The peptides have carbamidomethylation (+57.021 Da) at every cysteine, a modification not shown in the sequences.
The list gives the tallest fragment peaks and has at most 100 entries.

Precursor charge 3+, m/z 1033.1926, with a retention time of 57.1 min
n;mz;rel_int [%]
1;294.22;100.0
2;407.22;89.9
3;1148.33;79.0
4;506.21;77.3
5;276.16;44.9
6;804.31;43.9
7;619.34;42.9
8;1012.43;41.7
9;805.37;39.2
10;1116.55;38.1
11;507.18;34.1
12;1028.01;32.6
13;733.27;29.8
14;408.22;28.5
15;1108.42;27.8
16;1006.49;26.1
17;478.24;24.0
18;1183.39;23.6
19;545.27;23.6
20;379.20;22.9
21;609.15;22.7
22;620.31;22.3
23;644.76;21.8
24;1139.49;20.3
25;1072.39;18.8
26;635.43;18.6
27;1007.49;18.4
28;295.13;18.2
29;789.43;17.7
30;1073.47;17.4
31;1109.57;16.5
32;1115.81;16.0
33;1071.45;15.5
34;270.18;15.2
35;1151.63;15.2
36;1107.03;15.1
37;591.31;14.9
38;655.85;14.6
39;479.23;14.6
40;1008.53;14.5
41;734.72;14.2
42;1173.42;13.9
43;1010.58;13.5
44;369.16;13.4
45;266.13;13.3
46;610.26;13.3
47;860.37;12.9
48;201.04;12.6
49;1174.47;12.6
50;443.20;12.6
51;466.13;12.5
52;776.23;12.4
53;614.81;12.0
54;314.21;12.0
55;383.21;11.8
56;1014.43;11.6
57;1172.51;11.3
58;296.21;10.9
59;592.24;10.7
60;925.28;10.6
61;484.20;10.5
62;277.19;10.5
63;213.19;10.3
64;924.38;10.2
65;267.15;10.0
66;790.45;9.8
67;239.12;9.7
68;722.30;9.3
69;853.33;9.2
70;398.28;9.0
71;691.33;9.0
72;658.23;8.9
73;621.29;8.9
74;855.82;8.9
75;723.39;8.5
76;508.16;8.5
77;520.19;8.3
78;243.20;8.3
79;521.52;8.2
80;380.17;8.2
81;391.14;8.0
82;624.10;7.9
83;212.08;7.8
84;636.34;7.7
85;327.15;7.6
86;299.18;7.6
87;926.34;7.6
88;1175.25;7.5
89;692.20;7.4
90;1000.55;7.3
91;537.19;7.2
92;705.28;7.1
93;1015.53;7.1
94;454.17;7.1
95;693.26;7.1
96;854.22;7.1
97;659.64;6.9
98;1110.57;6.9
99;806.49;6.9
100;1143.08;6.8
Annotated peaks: 266.13 a3; 294.22 b3; 407.22 b4; 408.22 b4 iso1; 506.21 b5; 507.18 b5 iso1; 609.15 y5; 619.34 b6; 620.31 b6 iso1; 722.30 y6; 733.27 b7; 804.31 b8; 853.33 y7; 924.38 y8; 1071.45 y9; 1072.39 b11; 1172.51 y10
Suggested sequence: HGVIVINAPNGNTISTAEHTFAMISSLM[+15.9949]R
ID confidence: confident, 99%
Also possible: none found
PTMs: oxidation on M28
Molecular formula: C133H217N39O42S2
Error: +2.4 ppm
Share of listed intensity explained: 32%
Cleavages seen: 13 of 28
Source protein: D-3-phosphoglycerate dehydrogenase (serA, P35136)
Taxon: Bacillus subtilis
Neutral mass: 3096.556 Da

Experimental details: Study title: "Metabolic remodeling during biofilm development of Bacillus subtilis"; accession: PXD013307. The sample comes from Bacillus subtilis subsp. subtilis NCIB 3610 = ATCC 6051 = DSM 10. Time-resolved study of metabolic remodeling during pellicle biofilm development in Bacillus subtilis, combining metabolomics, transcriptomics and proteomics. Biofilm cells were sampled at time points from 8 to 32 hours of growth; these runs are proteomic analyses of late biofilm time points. Digestion: trypsin. MS/MS fragmentation: HCD. Low-resolution MS/MS; allow 0.5 m/z on fragment masses.